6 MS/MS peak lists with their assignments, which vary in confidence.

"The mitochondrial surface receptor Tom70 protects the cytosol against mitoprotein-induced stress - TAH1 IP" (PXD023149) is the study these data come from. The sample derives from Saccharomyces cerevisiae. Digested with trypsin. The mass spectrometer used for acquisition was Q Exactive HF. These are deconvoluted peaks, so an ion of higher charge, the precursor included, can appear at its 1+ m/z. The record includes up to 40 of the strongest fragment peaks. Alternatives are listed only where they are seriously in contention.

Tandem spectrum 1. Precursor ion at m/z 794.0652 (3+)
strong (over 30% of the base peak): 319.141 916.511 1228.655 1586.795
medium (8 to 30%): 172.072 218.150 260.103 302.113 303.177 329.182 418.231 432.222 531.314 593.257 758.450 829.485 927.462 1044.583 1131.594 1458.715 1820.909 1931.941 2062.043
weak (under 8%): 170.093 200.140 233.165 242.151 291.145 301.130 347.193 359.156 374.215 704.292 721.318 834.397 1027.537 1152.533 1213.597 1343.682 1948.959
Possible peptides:
1. NGFIQSFKDDPSQSANLLAEAK | moderate, 75%
Marked peaks: b2 (172.072), y2-H2O (200.140), y2 (218.150), int IQ (242.151), a3 (291.145), b3-H2O (301.130), b3-NH3 (302.113), b3 (319.141), y3-H2O (329.182), y3 (347.193), int KDD (359.156), y4 (418.231), b4 (432.222), y5 (531.314), y8 (829.485), y9 (916.511), y10-NH3 (1027.537), y11 (1131.594), b10 (1152.533), y12 (1228.655), y13 (1343.682), y14 (1458.715), y15 (1586.795), y17 (1820.909), y18-NH3 (1931.941), y18 (1948.959), y19 (2062.043)

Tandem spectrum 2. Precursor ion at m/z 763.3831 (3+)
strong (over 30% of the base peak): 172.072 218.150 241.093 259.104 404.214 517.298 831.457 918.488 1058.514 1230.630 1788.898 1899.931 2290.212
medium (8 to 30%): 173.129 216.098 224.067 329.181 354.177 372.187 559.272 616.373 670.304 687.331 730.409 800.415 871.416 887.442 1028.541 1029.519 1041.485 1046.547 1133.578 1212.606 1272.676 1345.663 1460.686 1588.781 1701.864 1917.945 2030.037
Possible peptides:
1. NGSIQSLKDDPSQSTNVLGEAK | moderate, 75%
Marked peaks: b2 (172.072), int QS (216.098), y2 (218.150), b3-H2O (241.093), b3 (259.104), y3-H2O (329.181), b4-H2O (354.177), b4 (372.187), y4 (404.214), y5 (517.298), y7 (730.409), y8 (831.457), y9 (918.488), y10-H2O (1028.541), y10-NH3 (1029.519), b10-NH3 (1041.485), y10 (1046.547), b10 (1058.514), y11 (1133.578), y12 (1230.630), y13 (1345.663), y14 (1460.686), y15 (1588.781), y16 (1701.864), y17 (1788.898), y18-NH3 (1899.931), y19 (2030.037)

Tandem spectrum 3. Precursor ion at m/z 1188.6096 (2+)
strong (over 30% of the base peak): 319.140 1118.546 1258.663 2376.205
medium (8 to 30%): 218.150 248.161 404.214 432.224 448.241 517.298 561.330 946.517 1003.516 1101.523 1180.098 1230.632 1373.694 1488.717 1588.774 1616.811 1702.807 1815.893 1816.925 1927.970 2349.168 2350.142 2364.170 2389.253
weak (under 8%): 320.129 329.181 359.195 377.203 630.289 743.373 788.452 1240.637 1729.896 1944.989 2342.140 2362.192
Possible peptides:
1. NGFIQSLKDDPSQSANLLTEAK | moderate, 75%
Marked peaks: y2 (218.150), b3 (319.140), y3-H2O (329.181), b4 (432.224), y4 (448.241), y5 (561.330), b6-NH3 (630.289), b7-NH3 (743.373), y7 (788.452), y9 (946.517), b9 (1003.516), b10-NH3 (1101.523), b10 (1118.546), prec-NH3++ (1180.098), y12 (1258.663), y13 (1373.694), y14 (1488.717), b15 (1588.774), y15 (1616.811), b16 (1702.807), y16 (1729.896), b17 (1815.893), y17 (1816.925), y18-NH3 (1927.970), y18 (1944.989), prec (2376.205)

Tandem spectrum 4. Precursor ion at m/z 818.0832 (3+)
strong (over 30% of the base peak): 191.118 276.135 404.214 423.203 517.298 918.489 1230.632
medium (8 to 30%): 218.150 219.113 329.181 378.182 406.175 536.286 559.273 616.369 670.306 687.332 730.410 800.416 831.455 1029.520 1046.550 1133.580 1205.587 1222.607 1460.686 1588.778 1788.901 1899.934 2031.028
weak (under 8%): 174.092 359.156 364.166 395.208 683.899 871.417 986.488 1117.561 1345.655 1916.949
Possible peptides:
1. EPAVLSSQ[Ammonia-loss]ETSISRISPQDPEAK | very weak, 30%
Marked peaks: y2 (218.150), y3-H2O (329.181), y5 (559.273), y6-NH3 (670.306), y6 (687.332), y8 (871.417)

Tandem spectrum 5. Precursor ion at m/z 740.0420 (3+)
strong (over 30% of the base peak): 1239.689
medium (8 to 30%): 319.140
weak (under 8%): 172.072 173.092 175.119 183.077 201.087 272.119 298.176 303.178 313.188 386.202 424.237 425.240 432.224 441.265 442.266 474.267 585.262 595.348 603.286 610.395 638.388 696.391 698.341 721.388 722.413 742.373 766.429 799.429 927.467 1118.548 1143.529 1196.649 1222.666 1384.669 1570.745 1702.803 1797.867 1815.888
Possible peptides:
1. NGFIQSLKDDPSQSANLLAEA | strong, 85%
Marked peaks: b2 (172.072), y2-H2O (201.087), b3 (319.140), int SANL (386.202), b4 (432.224), int IQSL (442.266), int PSQSAN (585.262), b10 (1118.548), b15-H2O (1570.745), b16 (1702.803), b17-H2O (1797.867), b17 (1815.888)

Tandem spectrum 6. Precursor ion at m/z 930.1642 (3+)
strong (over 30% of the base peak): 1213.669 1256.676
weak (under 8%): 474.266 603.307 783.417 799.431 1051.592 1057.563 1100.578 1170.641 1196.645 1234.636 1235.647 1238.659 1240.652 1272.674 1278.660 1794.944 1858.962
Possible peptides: none found